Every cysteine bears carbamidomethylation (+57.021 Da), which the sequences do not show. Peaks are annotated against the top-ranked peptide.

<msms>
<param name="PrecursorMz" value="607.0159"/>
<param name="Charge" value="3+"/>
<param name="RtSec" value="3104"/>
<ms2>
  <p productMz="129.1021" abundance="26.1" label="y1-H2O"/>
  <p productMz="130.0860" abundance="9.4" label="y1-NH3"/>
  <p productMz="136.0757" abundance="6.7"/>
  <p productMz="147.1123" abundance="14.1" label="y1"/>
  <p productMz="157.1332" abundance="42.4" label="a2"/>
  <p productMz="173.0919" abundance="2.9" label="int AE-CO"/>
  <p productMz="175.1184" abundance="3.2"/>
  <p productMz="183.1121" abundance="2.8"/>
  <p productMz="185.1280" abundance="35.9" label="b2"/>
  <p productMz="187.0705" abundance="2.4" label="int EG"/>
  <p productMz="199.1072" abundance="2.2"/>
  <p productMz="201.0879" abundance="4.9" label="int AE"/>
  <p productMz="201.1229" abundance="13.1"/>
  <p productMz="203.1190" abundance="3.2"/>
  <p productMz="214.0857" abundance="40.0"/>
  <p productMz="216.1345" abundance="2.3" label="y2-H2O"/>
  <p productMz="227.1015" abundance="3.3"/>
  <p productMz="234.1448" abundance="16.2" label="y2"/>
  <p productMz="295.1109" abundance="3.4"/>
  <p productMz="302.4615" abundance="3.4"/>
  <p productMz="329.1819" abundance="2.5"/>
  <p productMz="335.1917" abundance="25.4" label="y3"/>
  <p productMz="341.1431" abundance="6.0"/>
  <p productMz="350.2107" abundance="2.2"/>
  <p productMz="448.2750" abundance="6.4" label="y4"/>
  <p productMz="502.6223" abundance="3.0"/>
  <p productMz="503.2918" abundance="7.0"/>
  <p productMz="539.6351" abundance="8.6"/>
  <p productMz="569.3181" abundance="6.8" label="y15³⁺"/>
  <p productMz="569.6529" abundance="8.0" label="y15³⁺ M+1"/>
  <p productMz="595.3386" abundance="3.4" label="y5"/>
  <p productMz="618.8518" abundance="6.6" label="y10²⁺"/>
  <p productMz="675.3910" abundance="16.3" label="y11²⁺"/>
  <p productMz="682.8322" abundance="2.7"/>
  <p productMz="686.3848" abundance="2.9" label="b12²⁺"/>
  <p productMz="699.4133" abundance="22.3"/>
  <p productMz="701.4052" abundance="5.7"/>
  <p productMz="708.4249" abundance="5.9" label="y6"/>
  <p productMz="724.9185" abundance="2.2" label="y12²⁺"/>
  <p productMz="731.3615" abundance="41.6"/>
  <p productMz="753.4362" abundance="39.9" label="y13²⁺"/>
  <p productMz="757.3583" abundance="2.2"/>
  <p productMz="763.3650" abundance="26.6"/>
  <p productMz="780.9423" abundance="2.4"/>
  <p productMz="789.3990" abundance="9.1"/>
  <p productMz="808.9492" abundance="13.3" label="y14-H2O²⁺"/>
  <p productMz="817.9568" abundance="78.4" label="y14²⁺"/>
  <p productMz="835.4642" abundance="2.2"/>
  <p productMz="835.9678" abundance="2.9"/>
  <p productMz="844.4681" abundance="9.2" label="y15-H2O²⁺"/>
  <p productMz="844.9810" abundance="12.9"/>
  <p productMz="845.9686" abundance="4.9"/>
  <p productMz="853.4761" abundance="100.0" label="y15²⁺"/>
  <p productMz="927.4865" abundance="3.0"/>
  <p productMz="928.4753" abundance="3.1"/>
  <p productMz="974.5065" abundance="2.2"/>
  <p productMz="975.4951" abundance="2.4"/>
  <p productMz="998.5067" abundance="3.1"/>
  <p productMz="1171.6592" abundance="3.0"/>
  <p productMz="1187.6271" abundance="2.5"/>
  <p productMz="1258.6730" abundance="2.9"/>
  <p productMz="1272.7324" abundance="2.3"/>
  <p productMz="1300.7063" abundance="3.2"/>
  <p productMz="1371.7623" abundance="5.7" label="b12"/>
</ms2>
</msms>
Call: IAEGVIKREDLFITSK
Probability correct: 99%
Modified residues: none | Chemical formula: C82H139N21O25 | Matched intensity: 64% | Bonds covered: 12 of 15 | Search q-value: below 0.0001 | Source protein: NADP-dependent oxidoreductase domain-containing protein (A0A7M6UVA9)

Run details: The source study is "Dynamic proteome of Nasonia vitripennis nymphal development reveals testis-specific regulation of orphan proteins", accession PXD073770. The sample originates from Nasonia vitripennis. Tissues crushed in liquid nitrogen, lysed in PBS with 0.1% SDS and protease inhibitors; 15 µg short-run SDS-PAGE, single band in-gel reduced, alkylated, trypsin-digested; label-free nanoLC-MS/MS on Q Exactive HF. The protease here was trypsin. Source instrument: Q Exactive HF.